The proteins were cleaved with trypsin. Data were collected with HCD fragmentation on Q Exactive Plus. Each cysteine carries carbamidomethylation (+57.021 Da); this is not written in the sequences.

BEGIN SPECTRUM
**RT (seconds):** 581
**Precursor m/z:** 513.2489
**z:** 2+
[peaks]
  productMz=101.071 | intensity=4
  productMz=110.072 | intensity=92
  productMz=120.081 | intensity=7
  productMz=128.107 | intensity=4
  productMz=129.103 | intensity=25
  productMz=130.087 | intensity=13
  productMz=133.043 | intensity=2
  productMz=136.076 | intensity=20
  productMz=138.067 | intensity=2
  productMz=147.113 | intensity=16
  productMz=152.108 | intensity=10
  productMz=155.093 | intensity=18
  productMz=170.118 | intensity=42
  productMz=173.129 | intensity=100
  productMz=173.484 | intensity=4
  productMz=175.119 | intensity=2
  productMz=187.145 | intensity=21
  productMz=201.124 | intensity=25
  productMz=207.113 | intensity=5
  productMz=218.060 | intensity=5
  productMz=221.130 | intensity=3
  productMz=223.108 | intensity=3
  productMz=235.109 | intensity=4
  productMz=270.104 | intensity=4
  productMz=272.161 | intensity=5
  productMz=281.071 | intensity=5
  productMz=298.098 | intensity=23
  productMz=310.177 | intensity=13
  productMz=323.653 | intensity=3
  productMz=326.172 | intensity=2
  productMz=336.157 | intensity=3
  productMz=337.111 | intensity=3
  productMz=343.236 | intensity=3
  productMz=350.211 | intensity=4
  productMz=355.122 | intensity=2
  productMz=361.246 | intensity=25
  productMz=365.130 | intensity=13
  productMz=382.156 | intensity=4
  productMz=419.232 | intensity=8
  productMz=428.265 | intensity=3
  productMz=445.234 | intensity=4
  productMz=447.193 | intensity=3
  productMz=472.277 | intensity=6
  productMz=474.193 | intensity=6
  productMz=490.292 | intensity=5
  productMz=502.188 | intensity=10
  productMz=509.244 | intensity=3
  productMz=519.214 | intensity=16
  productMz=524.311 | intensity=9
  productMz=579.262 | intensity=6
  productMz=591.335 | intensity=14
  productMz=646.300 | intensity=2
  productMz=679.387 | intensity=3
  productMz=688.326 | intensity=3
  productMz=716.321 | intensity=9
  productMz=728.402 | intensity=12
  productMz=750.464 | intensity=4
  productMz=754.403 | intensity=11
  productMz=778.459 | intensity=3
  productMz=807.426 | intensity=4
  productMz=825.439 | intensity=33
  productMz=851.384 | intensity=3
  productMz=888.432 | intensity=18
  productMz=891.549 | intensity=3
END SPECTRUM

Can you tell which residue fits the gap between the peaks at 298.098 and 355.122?
Peak-to-peak difference 57.024; matches glycine (G), residue mass 57.021.

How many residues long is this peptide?
A total of 7 residues.

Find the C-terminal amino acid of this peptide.
Lysine, written K.

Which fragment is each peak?
147.113 [y1] | 310.177 [y2] | 524.311 [y3] | 728.402 [y5] | 888.432 [y6] | 298.098 [b2] | 355.122 [b3] | 502.188 [b4] | 716.321 [b5] | 129.103 [y1-18] | 130.087 [y1-17] | 337.111 [b3-18] | 270.104 [a2] | 474.193 [a4] | 688.326 [a5] | 365.130 [internal-CGF] | 419.232 [internal-GFK(hib)] | 579.262 [internal-CGFK(hib)] | 110.072 [imm H] | 120.081 [imm F] | 133.043 [imm C(cam)] | 136.076 [imm Y]

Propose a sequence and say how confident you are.
1) HCGFK(hib)YK - 90%

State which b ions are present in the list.
b2, b3, b4 and b5.

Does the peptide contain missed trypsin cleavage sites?
Zero.

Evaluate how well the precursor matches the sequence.
Using the theoretical m/z of 513.2473, one obtains an error of +3.1 ppm.

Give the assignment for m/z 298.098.
For m/z 298.098, the assignment is b2: the first 2 residues (HC), charge 1+.